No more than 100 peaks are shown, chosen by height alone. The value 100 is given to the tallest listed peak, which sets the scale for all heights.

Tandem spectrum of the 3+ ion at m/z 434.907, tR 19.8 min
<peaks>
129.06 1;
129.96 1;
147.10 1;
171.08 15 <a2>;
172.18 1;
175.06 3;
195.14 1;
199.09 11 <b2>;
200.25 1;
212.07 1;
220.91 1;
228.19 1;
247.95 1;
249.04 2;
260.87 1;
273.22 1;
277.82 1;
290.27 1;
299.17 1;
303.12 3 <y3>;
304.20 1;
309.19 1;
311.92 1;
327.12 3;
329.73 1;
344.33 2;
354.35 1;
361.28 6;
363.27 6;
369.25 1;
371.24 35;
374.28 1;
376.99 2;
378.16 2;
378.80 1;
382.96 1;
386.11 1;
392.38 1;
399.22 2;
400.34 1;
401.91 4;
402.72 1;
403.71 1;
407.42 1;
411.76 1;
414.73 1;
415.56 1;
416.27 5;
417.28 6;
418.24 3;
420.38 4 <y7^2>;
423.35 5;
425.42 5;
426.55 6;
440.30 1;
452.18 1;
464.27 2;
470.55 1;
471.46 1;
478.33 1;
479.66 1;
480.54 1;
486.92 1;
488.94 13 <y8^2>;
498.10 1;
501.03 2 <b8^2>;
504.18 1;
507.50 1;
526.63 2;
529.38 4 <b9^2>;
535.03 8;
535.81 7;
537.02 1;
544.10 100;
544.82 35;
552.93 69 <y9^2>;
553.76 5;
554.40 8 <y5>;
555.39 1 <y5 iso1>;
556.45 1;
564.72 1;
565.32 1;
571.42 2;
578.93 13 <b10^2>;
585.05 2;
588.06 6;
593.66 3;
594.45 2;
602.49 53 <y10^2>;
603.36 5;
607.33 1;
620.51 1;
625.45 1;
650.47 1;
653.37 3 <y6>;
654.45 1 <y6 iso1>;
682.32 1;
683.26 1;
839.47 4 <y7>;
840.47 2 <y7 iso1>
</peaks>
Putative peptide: VVQHWVNHGVK
ID confidence: 0.98
Runners-up: -
Modifications: none
Elemental formula: C60H91N19O14
Calculated monoisotopic mass: 1301.6993 Da
Matched intensity: 39%
Backbone bonds with an ion: 9 of 10
From protein: Alpha-1,4-glucan:maltose-1-phosphate maltosyltransferase (glgE, P9WQ17)
Species: Mycobacterium tuberculosis
Observed mass: 1301.699 Da

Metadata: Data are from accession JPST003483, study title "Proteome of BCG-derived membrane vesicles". Material from Mycobacterium tuberculosis variant bovis BCG was analysed. Cleavage enzyme: trypsin. The data come from LTQ Orbitrap Velos Pro. Fragment masses are of low resolution, good to about 0.5 m/z.